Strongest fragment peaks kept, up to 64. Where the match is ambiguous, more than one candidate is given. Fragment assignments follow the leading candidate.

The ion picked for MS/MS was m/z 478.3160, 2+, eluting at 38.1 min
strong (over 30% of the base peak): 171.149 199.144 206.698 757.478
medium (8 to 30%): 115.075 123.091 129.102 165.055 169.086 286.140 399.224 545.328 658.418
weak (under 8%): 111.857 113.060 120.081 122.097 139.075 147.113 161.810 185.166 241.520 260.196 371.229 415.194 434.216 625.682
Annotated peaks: [(129.102, "y1-H2O"), (147.113, "y1"), (171.149, "a2"), (199.144, "b2"), (260.196, "y2"), (286.140, "int(GEV)"), (399.224, "int(VLGE)"), (545.328, "y5"), (658.418, "y6"), (757.478, "y7")]
Putative peptide: VVVLGEVLK [99%]
Modified residues: none
Theoretical neutral mass: 954.6114 Da
Matched intensity: 58%
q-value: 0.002
Protein match: DNA polymerase sliding clamp (pcn, O73947)
Organism: Pyrococcus furiosus
Observed mass: 954.617 Da
Residues whose order the peaks leave open: G5-V7

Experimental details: The biological source of the sample is Pyrococcus furiosus. His-tag pulldown on MagneHis beads from lysed cells, acetone precipitation, SDS-PAGE with 23 gel slices, in-gel trypsin digestion, C18 nanoLC, Q Exactive HF DDA Top30; Mascot-merged results per lane. Proteins were digested with trypsin. Instrument used: Q Exactive HF.